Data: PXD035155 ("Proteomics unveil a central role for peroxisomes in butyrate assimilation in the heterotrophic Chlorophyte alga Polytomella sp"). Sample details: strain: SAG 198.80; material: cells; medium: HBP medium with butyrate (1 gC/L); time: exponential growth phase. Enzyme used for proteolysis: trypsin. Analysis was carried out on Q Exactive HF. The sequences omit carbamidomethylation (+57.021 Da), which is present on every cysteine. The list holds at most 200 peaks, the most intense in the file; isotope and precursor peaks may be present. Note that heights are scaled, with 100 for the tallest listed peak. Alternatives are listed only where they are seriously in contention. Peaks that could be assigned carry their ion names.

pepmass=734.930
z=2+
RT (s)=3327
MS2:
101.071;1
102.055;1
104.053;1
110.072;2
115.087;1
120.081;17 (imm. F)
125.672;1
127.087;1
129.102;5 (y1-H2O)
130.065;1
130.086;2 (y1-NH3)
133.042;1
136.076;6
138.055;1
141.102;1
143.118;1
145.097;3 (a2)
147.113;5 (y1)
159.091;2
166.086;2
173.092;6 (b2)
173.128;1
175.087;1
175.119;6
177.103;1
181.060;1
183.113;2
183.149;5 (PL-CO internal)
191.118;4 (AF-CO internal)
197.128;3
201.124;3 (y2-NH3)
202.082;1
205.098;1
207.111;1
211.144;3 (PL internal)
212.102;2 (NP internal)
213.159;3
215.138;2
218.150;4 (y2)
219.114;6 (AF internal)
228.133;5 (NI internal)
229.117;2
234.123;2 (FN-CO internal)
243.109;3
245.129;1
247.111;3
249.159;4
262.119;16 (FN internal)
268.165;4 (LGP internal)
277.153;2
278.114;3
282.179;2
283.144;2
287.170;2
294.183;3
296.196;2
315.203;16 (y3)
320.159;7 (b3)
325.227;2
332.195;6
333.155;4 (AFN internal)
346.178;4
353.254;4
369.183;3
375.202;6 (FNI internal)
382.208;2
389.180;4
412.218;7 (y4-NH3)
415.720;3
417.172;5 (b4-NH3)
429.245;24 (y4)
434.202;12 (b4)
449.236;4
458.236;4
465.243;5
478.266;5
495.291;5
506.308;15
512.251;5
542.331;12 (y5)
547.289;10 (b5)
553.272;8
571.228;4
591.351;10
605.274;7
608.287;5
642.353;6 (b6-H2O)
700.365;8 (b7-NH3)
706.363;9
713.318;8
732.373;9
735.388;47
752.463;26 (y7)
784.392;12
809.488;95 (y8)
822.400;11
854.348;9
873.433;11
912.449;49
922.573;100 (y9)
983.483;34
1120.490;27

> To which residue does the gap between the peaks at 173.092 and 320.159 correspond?
Measured gap 147.067 versus residue mass 147.068: a match to phenylalanine (F).

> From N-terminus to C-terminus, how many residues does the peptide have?
Number of residues: 14.

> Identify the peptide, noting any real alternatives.
TAFNILGPLLNPAK (very high)

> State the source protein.
anthranilate phosphoribosyltransferase (PPAR00522_LOCUS7589, A0A7S0UT03, Polytomella parva), residues 222 to 235.